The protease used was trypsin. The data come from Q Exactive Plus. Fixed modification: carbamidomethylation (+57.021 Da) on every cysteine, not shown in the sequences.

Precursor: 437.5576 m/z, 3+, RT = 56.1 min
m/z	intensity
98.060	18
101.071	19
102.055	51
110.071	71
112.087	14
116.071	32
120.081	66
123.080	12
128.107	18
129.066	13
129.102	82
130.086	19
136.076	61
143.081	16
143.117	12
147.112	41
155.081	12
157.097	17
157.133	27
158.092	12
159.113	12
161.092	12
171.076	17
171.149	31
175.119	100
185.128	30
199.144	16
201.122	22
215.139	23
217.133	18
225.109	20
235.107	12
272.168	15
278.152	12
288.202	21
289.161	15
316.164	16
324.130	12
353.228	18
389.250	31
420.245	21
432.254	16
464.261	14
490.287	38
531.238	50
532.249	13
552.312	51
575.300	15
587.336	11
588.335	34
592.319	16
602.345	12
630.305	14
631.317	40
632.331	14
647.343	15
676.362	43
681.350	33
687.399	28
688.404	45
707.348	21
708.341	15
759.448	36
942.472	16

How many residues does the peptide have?
It contains 11 residues.

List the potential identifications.
KASEDVEYTLR
Certainty: 0.99
Alternatives: none in contention

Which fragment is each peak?
imm E = 102.055 | imm R-NH3 = 112.087 | imm Y = 136.076 | y1-NH3 = 158.092 | y1 = 175.119 | y2 = 288.202 | y3 = 389.250 | b5 = 531.238 | y4 = 552.312 | b6 = 630.305 | y5 = 681.350